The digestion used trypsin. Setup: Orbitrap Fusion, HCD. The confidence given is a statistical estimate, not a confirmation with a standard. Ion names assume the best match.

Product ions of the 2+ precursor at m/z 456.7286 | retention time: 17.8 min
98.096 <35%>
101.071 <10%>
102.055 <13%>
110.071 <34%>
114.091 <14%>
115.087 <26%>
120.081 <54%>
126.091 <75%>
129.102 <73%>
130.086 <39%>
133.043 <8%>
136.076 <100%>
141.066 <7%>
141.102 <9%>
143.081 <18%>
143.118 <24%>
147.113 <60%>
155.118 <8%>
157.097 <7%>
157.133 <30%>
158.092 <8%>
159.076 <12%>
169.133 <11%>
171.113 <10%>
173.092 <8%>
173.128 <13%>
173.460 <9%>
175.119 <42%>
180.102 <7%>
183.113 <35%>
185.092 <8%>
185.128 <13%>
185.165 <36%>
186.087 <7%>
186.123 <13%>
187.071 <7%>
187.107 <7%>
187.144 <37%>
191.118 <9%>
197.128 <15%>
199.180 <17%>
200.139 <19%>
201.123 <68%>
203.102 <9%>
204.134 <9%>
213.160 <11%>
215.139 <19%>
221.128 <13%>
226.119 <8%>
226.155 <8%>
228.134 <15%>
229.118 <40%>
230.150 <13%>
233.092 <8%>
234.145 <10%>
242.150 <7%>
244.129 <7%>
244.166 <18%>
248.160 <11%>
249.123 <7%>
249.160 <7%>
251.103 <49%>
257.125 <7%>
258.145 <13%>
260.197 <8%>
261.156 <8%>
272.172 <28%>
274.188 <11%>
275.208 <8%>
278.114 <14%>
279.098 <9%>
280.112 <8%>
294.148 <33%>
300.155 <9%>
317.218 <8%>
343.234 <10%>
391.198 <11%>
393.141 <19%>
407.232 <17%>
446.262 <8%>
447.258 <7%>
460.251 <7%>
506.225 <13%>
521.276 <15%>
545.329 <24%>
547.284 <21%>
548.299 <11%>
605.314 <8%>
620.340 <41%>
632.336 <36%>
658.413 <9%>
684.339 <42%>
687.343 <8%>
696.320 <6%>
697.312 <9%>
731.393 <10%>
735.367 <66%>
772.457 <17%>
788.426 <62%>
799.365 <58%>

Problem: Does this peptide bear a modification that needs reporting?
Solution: Modified: yes (oxidation on M6).

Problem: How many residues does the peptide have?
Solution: 7 amino acid residues.

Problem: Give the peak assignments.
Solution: Y immonium 136.076 | y(1)-H2O 129.102 | a(2) 201.123 | y(6)-CH4SO 735.367 | y(1) 147.113 | y(6) 799.365 | y(5) 684.339 | y(5)-CH4SO 620.340 | b(2) 229.118 | y(1)-NH3 130.086 | y(2) 294.148 | internal DYN 393.141 | y(3) 407.232 | y(4) 521.276 | b(4) 506.225 | y(2)-CH4SO 230.150 | internal YNL 391.198 | y(3)-CH4SO 343.234

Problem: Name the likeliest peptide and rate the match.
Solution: LDYNLM(+15.99)K 99%

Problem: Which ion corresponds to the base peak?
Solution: The m/z 136.076 peak is Y immonium, meaning the immonium ion of tyrosine.